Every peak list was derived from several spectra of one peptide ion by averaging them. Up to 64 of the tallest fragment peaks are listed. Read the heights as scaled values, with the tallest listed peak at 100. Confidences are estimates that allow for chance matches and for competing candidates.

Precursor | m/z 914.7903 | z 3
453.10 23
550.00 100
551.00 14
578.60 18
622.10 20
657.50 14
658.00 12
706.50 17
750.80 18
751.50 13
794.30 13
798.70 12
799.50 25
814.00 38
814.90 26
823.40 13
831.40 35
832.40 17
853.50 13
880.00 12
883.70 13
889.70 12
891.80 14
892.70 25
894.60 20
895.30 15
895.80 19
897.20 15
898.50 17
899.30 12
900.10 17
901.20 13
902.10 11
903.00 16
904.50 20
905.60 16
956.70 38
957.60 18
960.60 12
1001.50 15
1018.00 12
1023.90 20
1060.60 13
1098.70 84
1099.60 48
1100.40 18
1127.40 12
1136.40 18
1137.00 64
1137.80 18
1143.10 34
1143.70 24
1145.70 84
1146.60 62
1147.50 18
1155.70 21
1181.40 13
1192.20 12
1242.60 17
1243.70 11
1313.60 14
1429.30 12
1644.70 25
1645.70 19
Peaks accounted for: y7 (904.50), y8 +P (1001.50), y9 +P (1098.70), y10 +G (1155.70), y11 +S (1242.60), y12 +A (1313.60), y17++ (891.80), y18++ +E (956.70), y22++ (1145.70), y23++ +A (1181.40), b8 (831.40), b9 +E (960.60), b16++ (794.30), b17 +G (1644.70), b23++ (1127.40), b17-H2O++ (814.00), y9++ or b5 (550.00), b15++ or y14++ (750.80), b8 13C (832.40), y9 13C (1099.60), b17 13C (1645.70)
Suggested sequence: FAYAPPALEDAPSVASGPPPFGLEWR
ID confidence: 0.99
Modified residues: none
Formula: C130H184N30O36
Backbone bonds with an ion: 11 of 25
Order taken from the database: F1-Y3, P5-L8, D10-V14, P20-L23, E24-R26

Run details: Organism: Rattus norvegicus. Dissociation method: CID. Expect fragment mass errors of up to 0.5 m/z.